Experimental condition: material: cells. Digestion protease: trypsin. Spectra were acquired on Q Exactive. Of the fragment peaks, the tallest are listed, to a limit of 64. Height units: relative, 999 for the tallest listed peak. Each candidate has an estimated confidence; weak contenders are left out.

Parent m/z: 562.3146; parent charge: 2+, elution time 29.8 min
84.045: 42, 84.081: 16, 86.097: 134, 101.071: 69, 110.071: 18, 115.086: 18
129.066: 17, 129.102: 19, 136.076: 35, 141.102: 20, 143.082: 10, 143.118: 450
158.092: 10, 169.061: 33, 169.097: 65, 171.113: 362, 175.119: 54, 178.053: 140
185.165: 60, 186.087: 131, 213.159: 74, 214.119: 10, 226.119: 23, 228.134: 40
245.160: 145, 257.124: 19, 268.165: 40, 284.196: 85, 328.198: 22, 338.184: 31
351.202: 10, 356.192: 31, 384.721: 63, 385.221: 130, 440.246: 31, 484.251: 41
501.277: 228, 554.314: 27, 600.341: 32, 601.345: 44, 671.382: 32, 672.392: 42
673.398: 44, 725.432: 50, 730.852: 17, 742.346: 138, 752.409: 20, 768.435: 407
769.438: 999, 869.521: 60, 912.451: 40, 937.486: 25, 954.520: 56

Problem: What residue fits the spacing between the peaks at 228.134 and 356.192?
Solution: The spacing comes out at 128.058. That corresponds to glutamine (Q), residue mass 128.059.

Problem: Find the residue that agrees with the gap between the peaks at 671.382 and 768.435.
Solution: With a residue mass of 97.053, proline (P) matches the gap of 97.053.

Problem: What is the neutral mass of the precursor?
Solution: The neutral mass is 1122.615 Da, from (m/z − 1.00728) × 2.

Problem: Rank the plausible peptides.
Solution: GIGQPAVPQTR, 0.99

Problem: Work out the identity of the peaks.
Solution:
immonium Q-NH3	84.045
immonium L/I	86.097
immonium Q	101.071
internal PA-CO	141.102
a(2)	143.118
y(1)-NH3	158.092
internal PA	169.097
b(2)	171.113
y(1)	175.119
internal GQ	186.087
internal QP	226.119
b(3)	228.134
internal PAV	268.165
a(4)	328.198
b(4)-H2O	338.184
b(4)	356.192
y(7)++	384.721
y(4)-NH3	484.251
y(4)	501.277
y(5)	600.341
y(6)	671.382
y(7)	768.435

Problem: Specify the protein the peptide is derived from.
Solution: citrate synthase (unknown stereospecificity) (RAM_43385, A0A9R0UDN2), residues 139 to 149.

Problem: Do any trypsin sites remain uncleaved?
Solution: No.

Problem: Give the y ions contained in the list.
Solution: y1, y4, y5, y6 and y7.